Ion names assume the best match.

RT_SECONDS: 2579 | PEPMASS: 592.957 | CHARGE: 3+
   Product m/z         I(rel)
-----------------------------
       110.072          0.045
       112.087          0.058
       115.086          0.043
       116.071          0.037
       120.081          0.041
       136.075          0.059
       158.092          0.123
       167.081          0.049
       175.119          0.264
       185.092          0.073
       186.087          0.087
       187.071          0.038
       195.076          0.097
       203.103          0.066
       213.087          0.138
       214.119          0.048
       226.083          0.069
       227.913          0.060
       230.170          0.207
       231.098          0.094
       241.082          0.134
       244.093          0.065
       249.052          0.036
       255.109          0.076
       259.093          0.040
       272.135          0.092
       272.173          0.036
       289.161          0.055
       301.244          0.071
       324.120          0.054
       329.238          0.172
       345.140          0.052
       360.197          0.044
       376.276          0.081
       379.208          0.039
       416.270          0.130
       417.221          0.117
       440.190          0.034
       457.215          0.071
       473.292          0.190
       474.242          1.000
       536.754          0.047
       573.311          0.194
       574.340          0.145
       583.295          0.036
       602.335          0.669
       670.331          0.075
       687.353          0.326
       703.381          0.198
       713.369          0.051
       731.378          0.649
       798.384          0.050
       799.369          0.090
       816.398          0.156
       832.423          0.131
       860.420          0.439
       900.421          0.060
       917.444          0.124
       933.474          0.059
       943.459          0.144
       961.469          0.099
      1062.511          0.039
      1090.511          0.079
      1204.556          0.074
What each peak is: 175.119 y1, 289.161 y2, 360.197 y3, 417.221 y4, 474.242 y5, 573.311 y6, 687.353 y7, 816.398 y8, 917.444 y9, 329.238 b1, 416.270 b2, 473.292 b3, 602.335 b4, 731.378 b5, 860.420 b6, 961.469 b7, 1090.511 b8, 1204.556 b9, 158.092 y1-NH3, 272.135 y2-NH3, 457.215 y5-NH3, 670.331 y7-NH3, 798.384 y8-H2O, 799.369 y8-NH3, 900.421 y9-NH3, 713.369 b5-H2O, 943.459 b7-H2O, 301.244 a1, 574.340 a4, 703.381 a5, 832.423 a6, 933.474 a7, 1062.511 a8, 186.087 int. AN, 187.071 int. GE, 203.103 int. ET-CO, 213.087 int. ET-H2O, 214.119 int. NV, 226.083 int. EN-H2O, 231.098 int. ET, 241.082 int. EE-H2O, 244.093 int. EN, 259.093 int. EE, 345.140 int. TEN, 112.087 immonium R-NH3, 230.170 intact tag
Top hit: [TMT6plex]-VSGEEETENVGGANR (very high)
Modifications: a TMT 6/10/11-plex tag on the N-terminus; Bond coverage: 14 of 14; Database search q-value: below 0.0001; Protein match: BLOC-1-related complex subunit 6 (BORCS6, Q96GS4); Neutral mass: 1775.849 Da; Residues the ladder does not order: none

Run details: The specimen is from Homo sapiens. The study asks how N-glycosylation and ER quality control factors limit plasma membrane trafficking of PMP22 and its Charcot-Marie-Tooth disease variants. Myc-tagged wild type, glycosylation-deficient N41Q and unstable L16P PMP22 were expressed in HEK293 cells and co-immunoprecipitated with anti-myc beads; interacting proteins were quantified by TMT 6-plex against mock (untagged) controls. Conditions of this sample: strain: HEK293; material: cell lysate; treatment: anti-myc co-immunoprecipitation (PMP22 bait); extract: anti-myc immunoprecipitate; method: TMT 6-plex, MudPIT LC-MS/MS. The protease used was trypsin. The experiment used HCD for fragmentation.